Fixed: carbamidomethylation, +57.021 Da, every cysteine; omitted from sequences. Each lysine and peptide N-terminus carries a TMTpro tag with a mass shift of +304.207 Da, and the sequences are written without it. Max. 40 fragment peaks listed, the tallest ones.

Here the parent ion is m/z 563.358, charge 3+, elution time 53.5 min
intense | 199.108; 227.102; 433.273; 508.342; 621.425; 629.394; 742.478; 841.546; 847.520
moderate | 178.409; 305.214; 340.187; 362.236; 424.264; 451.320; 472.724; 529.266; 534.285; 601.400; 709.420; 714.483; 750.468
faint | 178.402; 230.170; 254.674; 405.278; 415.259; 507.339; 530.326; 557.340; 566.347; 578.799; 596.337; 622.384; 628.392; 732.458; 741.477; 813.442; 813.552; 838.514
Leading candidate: GAPVIVPELGK [near certain, 99%]
Mods: only the fixed ones | Elemental formula: C66[13C]14H136N14[15N]4O20 | Monoisotopic mass: 1687.0529 Da | Bond coverage: 10 of 10 | Protein's organism: Homo sapiens | Measured neutral mass: 1687.052 Da
Explained peaks: {"199.108": "int(PE-CO)", "227.102": "int(PE)", "254.674": "y2++", "305.214": "tag ion", "340.187": "int(PEL)", "362.236": "b1", "405.278": "a2", "415.259": "b2-H2O", "424.264": "y5++", "433.273": "b2", "451.320": "y1", "508.342": "y2", "530.326": "b3", "601.400": "a4", "621.425": "y3", "629.394": "b4", "714.483": "a5", "732.458": "y4-H2O", "742.478": "b5", "750.468": "y4", "813.552": "a6", "841.546": "b6", "847.520": "y5"}

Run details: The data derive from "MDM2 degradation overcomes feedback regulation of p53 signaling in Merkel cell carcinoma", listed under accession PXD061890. Source species: Homo sapiens. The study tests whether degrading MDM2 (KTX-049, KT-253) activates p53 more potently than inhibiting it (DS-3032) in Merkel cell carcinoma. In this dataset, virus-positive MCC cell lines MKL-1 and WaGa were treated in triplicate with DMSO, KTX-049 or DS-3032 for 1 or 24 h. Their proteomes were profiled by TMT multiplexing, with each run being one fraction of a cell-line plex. Peptides were generated by digestion with trypsin. Instrument: Orbitrap Fusion Lumos, HCD.